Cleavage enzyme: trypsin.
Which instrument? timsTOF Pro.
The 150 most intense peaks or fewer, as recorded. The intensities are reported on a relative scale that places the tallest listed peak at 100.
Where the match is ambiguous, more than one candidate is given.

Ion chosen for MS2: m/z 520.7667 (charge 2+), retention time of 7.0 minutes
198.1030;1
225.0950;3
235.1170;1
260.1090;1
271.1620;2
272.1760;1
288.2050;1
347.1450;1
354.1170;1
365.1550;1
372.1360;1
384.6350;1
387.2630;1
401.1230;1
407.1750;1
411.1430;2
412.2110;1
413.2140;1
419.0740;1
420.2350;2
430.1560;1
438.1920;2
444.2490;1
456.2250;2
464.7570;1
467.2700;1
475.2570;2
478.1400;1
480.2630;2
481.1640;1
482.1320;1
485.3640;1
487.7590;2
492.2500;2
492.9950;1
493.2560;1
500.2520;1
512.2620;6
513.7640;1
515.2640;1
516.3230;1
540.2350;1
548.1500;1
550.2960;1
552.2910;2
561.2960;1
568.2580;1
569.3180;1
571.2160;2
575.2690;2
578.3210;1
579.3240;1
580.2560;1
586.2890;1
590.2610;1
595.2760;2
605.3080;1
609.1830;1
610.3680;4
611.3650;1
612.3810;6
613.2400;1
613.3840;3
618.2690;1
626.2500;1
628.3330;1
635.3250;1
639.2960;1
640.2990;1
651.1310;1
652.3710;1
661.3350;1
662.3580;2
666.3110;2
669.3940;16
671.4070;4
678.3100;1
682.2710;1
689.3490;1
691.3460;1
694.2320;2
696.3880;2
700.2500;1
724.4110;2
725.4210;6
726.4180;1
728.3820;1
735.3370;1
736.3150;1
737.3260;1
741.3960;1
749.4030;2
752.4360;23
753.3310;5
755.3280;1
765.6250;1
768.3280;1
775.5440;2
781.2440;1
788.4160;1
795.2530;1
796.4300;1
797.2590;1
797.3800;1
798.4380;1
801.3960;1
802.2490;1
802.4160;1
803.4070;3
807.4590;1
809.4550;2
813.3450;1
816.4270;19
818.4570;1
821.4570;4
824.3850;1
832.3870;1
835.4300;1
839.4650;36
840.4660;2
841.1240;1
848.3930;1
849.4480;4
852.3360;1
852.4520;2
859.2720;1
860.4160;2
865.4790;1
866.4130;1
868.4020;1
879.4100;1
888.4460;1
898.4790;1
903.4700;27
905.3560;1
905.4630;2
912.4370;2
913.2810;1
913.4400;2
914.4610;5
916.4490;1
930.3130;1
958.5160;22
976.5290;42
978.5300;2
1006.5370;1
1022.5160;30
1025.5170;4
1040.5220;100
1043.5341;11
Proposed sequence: HSM[Oxidation]GPQVIR
Chance of being right: 0.99
Modifications: oxidation on M3
Elemental formula: C43H73N15O13S
Calculated monoisotopic mass: 1039.5233 Da
Precursor error: -4.3 ppm
Matched intensity: 49%
Measured neutral mass: 1039.519 Da
Cleavage: one end was not made by the enzyme
Residues the ladder does not order: P5-Q6
Annotated peaks: 288.21 y2, 387.26 y3, 612.38 y5, 669.39 y6, 816.43 y7, 903.47 y8, 225.10 b2, 372.14 b3, 753.33 b7, 866.41 b8, 652.37 y6-NH3, 752.44 y7-CH4SO, 839.47 y8-CH4SO, 354.12 b3-H2O, 365.16 b4-CH4SO, 411.14 b4-H2O, 590.26 b6-CH4SO, 736.32 b7-NH3, 802.42 b8-CH4SO, 848.39 b8-H2O, 512.26 precursor-NH3(2+), 1040.52 precursor, 613.38 y5 isotope, 840.47 y8-CH4SO isotope